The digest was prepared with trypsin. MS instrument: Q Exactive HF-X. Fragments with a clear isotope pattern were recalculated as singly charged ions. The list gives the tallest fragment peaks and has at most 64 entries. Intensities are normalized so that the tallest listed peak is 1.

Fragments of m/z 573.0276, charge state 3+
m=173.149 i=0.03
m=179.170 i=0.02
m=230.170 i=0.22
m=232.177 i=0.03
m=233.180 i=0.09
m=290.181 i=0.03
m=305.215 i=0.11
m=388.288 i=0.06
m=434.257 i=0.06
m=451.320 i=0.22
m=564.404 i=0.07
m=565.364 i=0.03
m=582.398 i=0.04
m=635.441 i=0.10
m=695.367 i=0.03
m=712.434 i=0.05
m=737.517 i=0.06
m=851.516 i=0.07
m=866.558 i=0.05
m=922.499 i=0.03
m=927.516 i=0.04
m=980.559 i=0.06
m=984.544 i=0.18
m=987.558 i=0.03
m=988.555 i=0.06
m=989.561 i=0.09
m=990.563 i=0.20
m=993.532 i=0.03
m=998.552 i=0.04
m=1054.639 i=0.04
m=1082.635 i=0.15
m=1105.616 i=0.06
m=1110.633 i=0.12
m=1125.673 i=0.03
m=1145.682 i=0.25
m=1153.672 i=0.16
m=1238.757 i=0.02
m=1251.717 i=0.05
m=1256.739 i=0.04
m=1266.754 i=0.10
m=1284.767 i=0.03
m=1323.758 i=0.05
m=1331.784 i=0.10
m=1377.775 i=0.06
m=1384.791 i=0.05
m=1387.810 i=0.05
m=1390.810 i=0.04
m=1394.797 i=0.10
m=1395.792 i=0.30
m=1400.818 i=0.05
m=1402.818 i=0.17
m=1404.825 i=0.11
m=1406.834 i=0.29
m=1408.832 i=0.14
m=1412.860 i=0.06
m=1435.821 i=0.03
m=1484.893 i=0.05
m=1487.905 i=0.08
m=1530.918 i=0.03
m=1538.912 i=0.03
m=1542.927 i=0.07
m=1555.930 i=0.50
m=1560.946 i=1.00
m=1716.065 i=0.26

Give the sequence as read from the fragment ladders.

The precursor appears at m/z 573.0276 with charge 3+; its neutral mass is 1716.061 Da.

y series, reading in from the C-terminus, initial value water plus a proton (19.018):
y1 451.320: +432.302 = K(+304.21)
y2 564.404: +113.084 = L/I
y3 635.441: +71.037 = A
y5 851.516: +216.075 = perhaps D + T, or E + S (order unknown)
y6 980.559: +129.043 = E
From the last y ion to the intact peptide (MH+): 736.51 = K(+304.21) with the terminal +304.21

b series, N-terminal residue first, counted from a proton (1.007):
b1 737.517: +736.510 = K(+304.21) with the terminal +304.21
b2 866.558: +129.041 = E
b4 1082.635: +216.077 = perhaps D + T, or E + S (order unknown)
b5 1153.672: +71.037 = A
b6 1266.754: +113.082 = L/I
From the last b ion to the whole peptide (MH+, less water): 432.30 = K(+304.21)

Result: (tmtpro)-K(tmtpro)E<gap 216.077>ALK(tmtpro), incomplete where a mass is shown. Each L may be isoleucine.

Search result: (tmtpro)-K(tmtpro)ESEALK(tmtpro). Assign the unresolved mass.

216.077: SE, 216.075 by calculation
Total: 1716.060 Da calculated, 1716.061 Da from the precursor.

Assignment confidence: 99%
Peak assignments: 451.320 y1+, 1153.672 b5+, 1082.635 b4+, 305.215 whole tag, 1266.754 b6+, 635.441 y3+, 564.404 y2+, 851.516 y5+, 980.559 y6+, 737.517 b1+, 866.558 b2+, 1054.639 a4+, 1125.673 a5+, 1238.757 a6+